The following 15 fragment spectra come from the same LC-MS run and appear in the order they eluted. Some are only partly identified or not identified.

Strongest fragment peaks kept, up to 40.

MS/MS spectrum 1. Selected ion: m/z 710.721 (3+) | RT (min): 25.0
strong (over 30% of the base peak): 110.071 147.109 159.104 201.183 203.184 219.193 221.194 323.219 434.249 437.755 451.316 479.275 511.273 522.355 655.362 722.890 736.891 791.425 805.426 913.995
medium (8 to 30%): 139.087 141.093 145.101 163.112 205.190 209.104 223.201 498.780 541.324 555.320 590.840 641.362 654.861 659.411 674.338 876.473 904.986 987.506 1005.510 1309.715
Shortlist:
  [+304.2054]-RDQAVM[+15.9949]ISGESGAGK[+304.2054] | about even, 60%
Precursor neutral mass: 2129.141 Da
Annotated peaks:
y1: 451.316
b5²⁺: 437.755
b6²⁺: 511.273
y9²⁺: 555.320

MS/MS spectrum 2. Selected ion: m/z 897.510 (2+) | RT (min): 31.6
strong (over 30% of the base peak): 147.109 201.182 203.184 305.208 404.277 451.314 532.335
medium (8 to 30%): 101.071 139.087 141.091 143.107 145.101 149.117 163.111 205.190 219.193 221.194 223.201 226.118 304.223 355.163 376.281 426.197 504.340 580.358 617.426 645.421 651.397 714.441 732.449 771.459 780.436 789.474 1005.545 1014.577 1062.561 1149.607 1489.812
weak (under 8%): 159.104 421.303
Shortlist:
  [+304.2054]-VQLSGPQEAEK[+304.2054] | almost certain, 99%
Modified residues: an iTRAQ 8-plex tag on the N-terminus and an iTRAQ 8-plex tag on K11
Calculated monoisotopic mass: 1793.0144 Da
Bond coverage: 9 of 10
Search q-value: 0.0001
Precursor neutral mass: 1793.005 Da
Annotated peaks:
b1: 404.277
b2: 532.335
y1: 451.314
tag ion: 305.208
b3: 645.421
b5: 789.474
y3: 651.397
a1: 376.281
PQ internal: 226.118
b4: 732.449
y8: 1149.607
y7: 1062.561
a2: 504.340
y2: 580.358
b4-H2O: 714.441
y6: 1005.545
y4: 780.436
b5-H2O: 771.459
a3: 617.426
Q immonium: 101.071
b7: 1014.577
PQEA internal: 426.197

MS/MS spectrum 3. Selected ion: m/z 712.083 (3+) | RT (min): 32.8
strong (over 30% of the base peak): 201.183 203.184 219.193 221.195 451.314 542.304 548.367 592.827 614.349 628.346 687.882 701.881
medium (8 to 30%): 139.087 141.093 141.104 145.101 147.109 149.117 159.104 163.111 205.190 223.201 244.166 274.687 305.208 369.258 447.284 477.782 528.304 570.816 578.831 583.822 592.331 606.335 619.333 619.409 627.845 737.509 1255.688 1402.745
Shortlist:
  [+304.2054]-K[+304.2054]C[+57.0215]GETAFIAPK[+304.2054] | almost certain, 99%
Modified residues: an iTRAQ 8-plex tag on the N-terminus, an iTRAQ 8-plex tag on K1, carbamidomethylation on C2 and an iTRAQ 8-plex tag on K11
Calculated monoisotopic mass: 2133.2384 Da
Bond coverage: 9 of 10
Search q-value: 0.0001
Precursor neutral mass: 2133.227 Da
Annotated peaks:
b6²⁺: 628.346
y2: 548.367
b5²⁺: 592.827
b7²⁺: 701.881
b4²⁺: 542.304
y1: 451.314
b5-H2O²⁺: 583.822
y2²⁺: 274.687
b1²⁺: 369.258
tag ion: 305.208
y3: 619.409
b1: 737.509
b6: 1255.688
b3²⁺: 477.782
b7: 1402.745

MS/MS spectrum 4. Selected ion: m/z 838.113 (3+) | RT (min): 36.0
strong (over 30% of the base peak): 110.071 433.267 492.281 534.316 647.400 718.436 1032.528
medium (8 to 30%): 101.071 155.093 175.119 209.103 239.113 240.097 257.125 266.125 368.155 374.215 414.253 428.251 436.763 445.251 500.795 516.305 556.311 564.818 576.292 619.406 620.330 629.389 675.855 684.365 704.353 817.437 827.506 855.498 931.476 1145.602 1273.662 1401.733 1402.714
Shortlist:
  [+304.2054]-QTIAHQQQQLTNLQMAAQR | almost certain, 99%
Modified residues: an iTRAQ 8-plex tag on the N-terminus
Calculated monoisotopic mass: 2511.3283 Da
Bond coverage: 17 of 18
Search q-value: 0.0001
Precursor neutral mass: 2511.317 Da
Annotated peaks:
H immonium: 110.071
b4: 718.436
b3: 647.400
y9: 1032.528
b6²⁺: 492.281
b1: 433.267
b2: 534.316
y1: 175.119
Q immonium: 101.071
b5: 855.498
b7²⁺: 556.311
y10: 1145.602
b5²⁺: 428.251
y8: 931.476
y6: 704.353
y11: 1273.662
y7: 817.437
b3-H2O: 629.389
y4: 445.251
b8²⁺: 620.330
y5: 576.292
y3: 374.215
a5: 827.506
y12: 1401.733
QQ internal: 257.125
b2-H2O: 516.305
HQ internal: 266.125
AH internal: 209.103
a3: 619.406
b9²⁺: 684.365
b9-NH3²⁺: 675.855

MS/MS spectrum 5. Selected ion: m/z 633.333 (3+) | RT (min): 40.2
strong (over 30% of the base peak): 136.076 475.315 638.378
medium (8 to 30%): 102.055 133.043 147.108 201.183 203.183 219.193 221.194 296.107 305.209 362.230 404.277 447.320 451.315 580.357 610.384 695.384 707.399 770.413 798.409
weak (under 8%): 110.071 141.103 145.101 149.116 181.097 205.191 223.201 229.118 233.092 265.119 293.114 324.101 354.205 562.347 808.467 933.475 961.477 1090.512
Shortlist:
  [+304.2054]-GLYC[+57.0215]YELDEK[+304.2054] | almost certain, 99%
Modified residues: an iTRAQ 8-plex tag on the N-terminus, carbamidomethylation on C4 and an iTRAQ 8-plex tag on K10
Calculated monoisotopic mass: 1896.9753 Da
Bond coverage: 9 of 9
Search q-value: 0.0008
Precursor neutral mass: 1896.977 Da
Annotated peaks:
Y immonium: 136.076
b2: 475.315
b3: 638.378
b1: 362.230
C(cam) immonium: 133.043
b4: 798.409
y1: 451.315
a2: 447.320
y3: 695.384
E immonium: 102.055
y2: 580.357
a3: 610.384
a4: 770.413
YC[+57.0215]-CO internal: 296.107
tag ion: 305.209
b6: 1090.512
YE internal: 293.114
y4: 808.467
y2-H2O: 562.347
b5: 961.477
a5: 933.475
YE-CO internal: 265.119
YC[+57.0215] internal: 324.101
LD internal: 229.118

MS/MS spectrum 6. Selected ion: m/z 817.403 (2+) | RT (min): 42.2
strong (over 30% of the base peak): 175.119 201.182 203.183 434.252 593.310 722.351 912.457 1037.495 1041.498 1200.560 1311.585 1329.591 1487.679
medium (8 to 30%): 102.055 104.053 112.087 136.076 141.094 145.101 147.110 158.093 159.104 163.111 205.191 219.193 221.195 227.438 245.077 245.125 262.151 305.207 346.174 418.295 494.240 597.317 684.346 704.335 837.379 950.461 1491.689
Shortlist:
  [+304.2054]-EYSLDEVMTSR | almost certain, 99%
Modified residues: an iTRAQ 8-plex tag on the N-terminus
Calculated monoisotopic mass: 1632.7972 Da
Bond coverage: 9 of 10
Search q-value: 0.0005
Precursor neutral mass: 1632.791 Da
Annotated peaks:
y6: 722.351
b1: 434.252
y1: 175.119
y10: 1200.560
y5: 593.310
b6: 1041.498
y9: 1037.495
b5: 912.457
Y immonium: 136.076
b2: 597.317
y7: 837.379
y2-NH3: 245.125
b3: 684.346
y2: 262.151
DE internal: 245.077
y3-NH3: 346.174
y1-NH3: 158.093
y6-H2O: 704.335
R-NH3 immonium: 112.087
y8: 950.461
E immonium: 102.055
M immonium: 104.053
y4: 494.240

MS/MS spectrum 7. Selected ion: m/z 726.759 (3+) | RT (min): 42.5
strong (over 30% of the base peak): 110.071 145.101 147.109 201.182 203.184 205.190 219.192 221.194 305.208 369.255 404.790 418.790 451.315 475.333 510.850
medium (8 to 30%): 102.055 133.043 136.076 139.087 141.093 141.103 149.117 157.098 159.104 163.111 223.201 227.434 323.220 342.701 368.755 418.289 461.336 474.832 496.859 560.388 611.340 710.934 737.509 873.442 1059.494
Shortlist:
  [+304.2054]-K[+304.2054]VIAVADDFC[+57.0215]K[+304.2054] | almost certain, 99%
Modified residues: an iTRAQ 8-plex tag on the N-terminus, an iTRAQ 8-plex tag on K1, carbamidomethylation on C10 and an iTRAQ 8-plex tag on K11
Calculated monoisotopic mass: 2177.2646 Da
Bond coverage: 9 of 10
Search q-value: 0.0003
Precursor neutral mass: 2177.255 Da
Annotated peaks:
b1²⁺: 369.255
b2²⁺: 418.790
b4²⁺: 510.850
b3²⁺: 475.333
y1: 451.315
tag ion: 305.208
y2: 611.340
b1: 737.509
b5²⁺: 560.388
C(cam) immonium: 133.043
y6: 1059.494
b8²⁺: 710.934
y4: 873.442

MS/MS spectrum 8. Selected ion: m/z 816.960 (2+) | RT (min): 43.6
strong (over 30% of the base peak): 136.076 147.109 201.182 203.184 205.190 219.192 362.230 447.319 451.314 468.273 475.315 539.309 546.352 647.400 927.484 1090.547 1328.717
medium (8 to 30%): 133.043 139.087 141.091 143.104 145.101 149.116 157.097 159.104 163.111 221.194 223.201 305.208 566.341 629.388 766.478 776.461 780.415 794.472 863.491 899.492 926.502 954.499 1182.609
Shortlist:
  [+304.2054]-GLATFC[+57.0215]LDK[+304.2054] | almost certain, 99%
Modified residues: an iTRAQ 8-plex tag on the N-terminus, carbamidomethylation on C6 and an iTRAQ 8-plex tag on K9
Calculated monoisotopic mass: 1631.9166 Da
Bond coverage: 8 of 8
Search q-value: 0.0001
Precursor neutral mass: 1631.905 Da
Annotated peaks:
b1: 362.230
b2: 475.315
y1: 451.314
b3: 546.352
a2: 447.319
b4: 647.400
b4-H2O: 629.388
tag ion: 305.208
b8: 1182.609
b5: 794.472
b6: 954.499
y2: 566.341
C(cam) immonium: 133.043
a6: 926.502
b5-H2O: 776.461

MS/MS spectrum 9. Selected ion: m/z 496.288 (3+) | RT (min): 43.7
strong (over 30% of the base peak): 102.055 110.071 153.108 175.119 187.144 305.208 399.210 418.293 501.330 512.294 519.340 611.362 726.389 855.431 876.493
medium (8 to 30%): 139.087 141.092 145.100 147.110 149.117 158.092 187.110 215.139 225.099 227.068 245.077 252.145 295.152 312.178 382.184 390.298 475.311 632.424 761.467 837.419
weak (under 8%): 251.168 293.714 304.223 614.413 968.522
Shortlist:
  [+304.2054]-ITLEDVISHR | almost certain, 99%
Modified residues: an iTRAQ 8-plex tag on the N-terminus
Calculated monoisotopic mass: 1485.8458 Da
Bond coverage: 9 of 9
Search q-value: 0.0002
Precursor neutral mass: 1485.842 Da
Annotated peaks:
b1: 418.293
y4: 512.294
b2-H2O: 501.330
y3: 399.210
y1: 175.119
b2: 519.340
y6: 726.389
y5: 611.362
E immonium: 102.055
TL-CO internal: 187.144
y7: 855.431
b5: 876.493
H immonium: 110.071
SH internal: 225.099
y3-NH3: 382.184
y2-NH3: 295.152
TL internal: 215.139
y2: 312.178
b3: 632.424
a1: 390.298
y7-H2O: 837.419
y1-NH3: 158.092
b4: 761.467
ED-H2O internal: 227.068
ED internal: 245.077
b3-H2O: 614.413
y8: 968.522

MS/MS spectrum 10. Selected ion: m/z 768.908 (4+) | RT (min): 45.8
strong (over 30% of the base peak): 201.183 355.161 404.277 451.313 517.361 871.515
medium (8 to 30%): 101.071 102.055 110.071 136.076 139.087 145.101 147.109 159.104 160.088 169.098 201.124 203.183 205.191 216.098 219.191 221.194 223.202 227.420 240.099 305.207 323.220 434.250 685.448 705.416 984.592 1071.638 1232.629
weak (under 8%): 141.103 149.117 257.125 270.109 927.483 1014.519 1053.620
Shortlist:
  [+304.2054]-VIPAADLSEQISTAGTEASGTGNM[+15.9949]K[+304.2054] | about even, 55%
Precursor neutral mass: 3071.603 Da
Annotated peaks:
b2: 517.361
b1: 404.277
b6: 871.515
y1: 451.313
PAAD internal: 355.161
Q immonium: 101.071
ASG internal: 216.098
b7: 984.592
y4-CH4SO: 705.416
E immonium: 102.055
b8: 1071.638
PA internal: 169.098
b4: 685.448
y6: 927.483
y7: 1014.519
b8-H2O: 1053.620

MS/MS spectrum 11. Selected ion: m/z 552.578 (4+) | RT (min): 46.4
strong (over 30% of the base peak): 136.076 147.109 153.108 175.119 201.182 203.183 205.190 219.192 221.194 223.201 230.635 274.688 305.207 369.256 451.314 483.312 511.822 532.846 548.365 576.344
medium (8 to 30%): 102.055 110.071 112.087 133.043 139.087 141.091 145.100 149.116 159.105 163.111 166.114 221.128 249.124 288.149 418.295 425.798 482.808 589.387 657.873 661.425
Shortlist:
  [+304.2054]-LK[+304.2054]DVLLQVDDERR | almost certain, 99%
Modified residues: an iTRAQ 8-plex tag on the N-terminus and an iTRAQ 8-plex tag on K2
Calculated monoisotopic mass: 2206.2895 Da
Bond coverage: 9 of 12
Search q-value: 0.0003
Precursor neutral mass: 2206.283 Da
Annotated peaks:
b3²⁺: 483.312
y1: 175.119
y3²⁺: 230.635
b4²⁺: 532.846
y2²⁺: 166.114
y4²⁺: 288.149
b2²⁺: 425.798
b1: 418.295
b5²⁺: 589.387
E immonium: 102.055
R-NH3 immonium: 112.087

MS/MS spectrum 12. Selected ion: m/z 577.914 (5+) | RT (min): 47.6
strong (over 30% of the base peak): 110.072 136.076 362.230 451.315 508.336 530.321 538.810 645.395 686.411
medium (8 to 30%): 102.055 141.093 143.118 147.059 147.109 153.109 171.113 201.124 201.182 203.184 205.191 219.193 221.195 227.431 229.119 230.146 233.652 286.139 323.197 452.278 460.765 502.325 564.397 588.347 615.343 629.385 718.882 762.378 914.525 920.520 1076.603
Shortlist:
  [+304.2054]-GPAIGIDLGTTYSC[+57.0215]VGVFQHGK[+304.2054] | highly likely, 90%
Modified residues: an iTRAQ 8-plex tag on the N-terminus, carbamidomethylation on C14 and an iTRAQ 8-plex tag on K22
Calculated monoisotopic mass: 2884.5367 Da
Bond coverage: 8 of 21
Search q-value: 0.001
Precursor neutral mass: 2884.534 Da
Annotated peaks:
Y immonium: 136.076
b3: 530.321
b1: 362.230
y1: 451.315
y2: 508.336
y3: 645.395
y7²⁺: 538.810
H immonium: 110.072
y3²⁺: 323.197
a3: 502.325
y7: 1076.603
y5²⁺: 460.765
IG-CO internal: 143.118
GID internal: 286.139
IG internal: 171.113
y8²⁺: 588.347
y5: 920.520

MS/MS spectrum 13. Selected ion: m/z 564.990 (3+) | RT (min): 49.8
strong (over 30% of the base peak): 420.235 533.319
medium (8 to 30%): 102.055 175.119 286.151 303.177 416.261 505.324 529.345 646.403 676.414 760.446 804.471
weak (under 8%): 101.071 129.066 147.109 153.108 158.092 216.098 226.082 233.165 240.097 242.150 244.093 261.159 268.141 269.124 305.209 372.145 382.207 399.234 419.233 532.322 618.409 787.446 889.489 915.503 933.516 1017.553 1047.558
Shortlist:
  [+304.2054]-DIINEQFLLQR | almost certain, 99%
Modified residues: an iTRAQ 8-plex tag on the N-terminus
Calculated monoisotopic mass: 1691.9513 Da
Bond coverage: 10 of 10
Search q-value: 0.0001
Precursor neutral mass: 1691.948 Da
Annotated peaks:
b1: 420.235
b2: 533.319
y5: 676.414
y1: 175.119
y4: 529.345
y3: 416.261
b3: 646.403
a2: 505.324
y6: 804.471
E immonium: 102.055
b4: 760.446
y2-NH3: 286.151
y2: 303.177
Q immonium: 101.071
y8: 1047.558
y6-NH3: 787.446
NE internal: 244.093
y7: 933.516
b5: 889.489
NE-H2O internal: 226.082
FL-CO internal: 233.165
FL internal: 261.159
y3-NH3: 399.234
NE-CO internal: 216.098
LQ internal: 242.150
a3: 618.409
y1-NH3: 158.092
y7-H2O: 915.503
b6: 1017.553

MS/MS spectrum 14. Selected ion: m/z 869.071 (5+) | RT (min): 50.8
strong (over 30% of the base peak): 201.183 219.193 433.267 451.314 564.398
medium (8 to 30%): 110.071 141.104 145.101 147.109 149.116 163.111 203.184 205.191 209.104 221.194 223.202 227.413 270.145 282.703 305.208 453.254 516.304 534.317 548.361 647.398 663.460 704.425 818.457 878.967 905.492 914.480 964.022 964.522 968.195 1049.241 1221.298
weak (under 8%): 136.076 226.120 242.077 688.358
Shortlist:
  [+304.2054]-QTIGNSC[+57.0215]GTIGLIHAVANNQDK[+304.2054]LEFEDGSVLK[+304.2054] | highly likely, 90%
Modified residues: an iTRAQ 8-plex tag on the N-terminus, carbamidomethylation on C7, an iTRAQ 8-plex tag on K22 and an iTRAQ 8-plex tag on K32
Calculated monoisotopic mass: 4340.3203 Da
Bond coverage: 12 of 31
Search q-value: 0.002
Precursor neutral mass: 4340.319 Da
Annotated peaks:
y1: 451.314
y2: 564.398
b1: 433.267
H immonium: 110.071
tag ion: 305.208
b2: 534.317
b5: 818.457
b3: 647.398
y2²⁺: 282.703
b6: 905.492
b16²⁺ M+1: 964.522
b2-H2O: 516.304
b4: 704.425
b14²⁺: 878.967
b16²⁺: 964.022
y3: 663.460
b15²⁺: 914.480

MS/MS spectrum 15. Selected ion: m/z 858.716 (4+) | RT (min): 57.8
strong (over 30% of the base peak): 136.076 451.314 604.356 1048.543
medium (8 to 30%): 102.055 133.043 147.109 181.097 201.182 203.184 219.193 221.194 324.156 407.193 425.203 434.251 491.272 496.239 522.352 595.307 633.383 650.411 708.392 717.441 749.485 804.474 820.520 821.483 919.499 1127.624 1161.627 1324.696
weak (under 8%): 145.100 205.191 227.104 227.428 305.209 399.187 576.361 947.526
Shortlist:
  [+304.2054]-EGILSDEIYC[+57.0215]PPETAVLLGSYAVQAK[+304.2054] | highly likely, 90%
Modified residues: an iTRAQ 8-plex tag on the N-terminus, carbamidomethylation on C10 and an iTRAQ 8-plex tag on K26
Calculated monoisotopic mass: 3430.8155 Da
Bond coverage: 15 of 25
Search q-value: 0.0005
Precursor neutral mass: 3430.835 Da
Annotated peaks:
Y immonium: 136.076
b7: 1048.543
b3: 604.356
y1: 451.314
y2: 522.352
b6: 919.499
b4: 717.441
b8: 1161.627
C(cam) immonium: 133.043
PPETAV internal: 595.307
b1: 434.251
y3: 650.411
PPE internal: 324.156
PPETA internal: 496.239
b2: 491.272
y4: 749.485
y3-NH3: 633.383
y5: 820.520
b9: 1324.696
PPET internal: 425.203
y8: 1127.624
E immonium: 102.055
b5: 804.474
tag ion: 305.209
a3: 576.361
PETA internal: 399.187
PE internal: 227.104

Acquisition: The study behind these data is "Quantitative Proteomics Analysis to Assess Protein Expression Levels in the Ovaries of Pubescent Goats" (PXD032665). This one is from Capra hircus. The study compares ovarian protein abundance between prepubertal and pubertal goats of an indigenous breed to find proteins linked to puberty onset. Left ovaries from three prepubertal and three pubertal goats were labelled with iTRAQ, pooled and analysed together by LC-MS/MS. The protease used was trypsin. The spectra were recorded on Q Exactive HF.